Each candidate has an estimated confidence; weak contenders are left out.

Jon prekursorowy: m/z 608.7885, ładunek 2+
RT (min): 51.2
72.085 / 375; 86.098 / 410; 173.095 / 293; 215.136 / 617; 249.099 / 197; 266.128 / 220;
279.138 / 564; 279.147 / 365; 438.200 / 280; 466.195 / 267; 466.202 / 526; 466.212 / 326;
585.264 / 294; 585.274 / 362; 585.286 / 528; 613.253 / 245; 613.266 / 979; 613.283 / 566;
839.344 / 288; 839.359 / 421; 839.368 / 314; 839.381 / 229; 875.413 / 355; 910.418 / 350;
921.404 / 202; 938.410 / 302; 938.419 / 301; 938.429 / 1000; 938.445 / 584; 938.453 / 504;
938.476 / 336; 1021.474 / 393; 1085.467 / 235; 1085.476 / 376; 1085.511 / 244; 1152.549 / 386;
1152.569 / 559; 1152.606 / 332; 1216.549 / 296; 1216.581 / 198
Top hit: AEQHFPEVM(+15.99)L [0.99]
Modifications: oxidation on M9
Monoisotopic mass: 1215.5594 Da
Explained intensity: 41%
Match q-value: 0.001
Protein match: Kelch-like protein 3 (KLHL3, Q9UH77)
Protein positions: 175-184
Assigned peaks:
Imm-L/I	86.098
a2	173.095
y2-CH4SO	215.136
y2	279.138
b4	466.202
a5	585.274
b5	613.266
b7	839.368
b8-NH3	921.404
b8	938.429
b9-CH4SO	1021.474
b9	1085.476
precursor	1216.549

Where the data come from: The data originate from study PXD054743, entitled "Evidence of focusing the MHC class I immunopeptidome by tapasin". Species sampled: Homo sapiens. Sample conditions: strain: LCL 721.220; material: B-lymphoblast cell line; genotype: HLA-B*44:05 W147A mutant with tapasin; extract: MHC class I immunoaffinity purified peptides, acid eluted; fraction: 4. The peptides went into the measurement without being digested by a protease. Instrument used: TripleTOF 5600.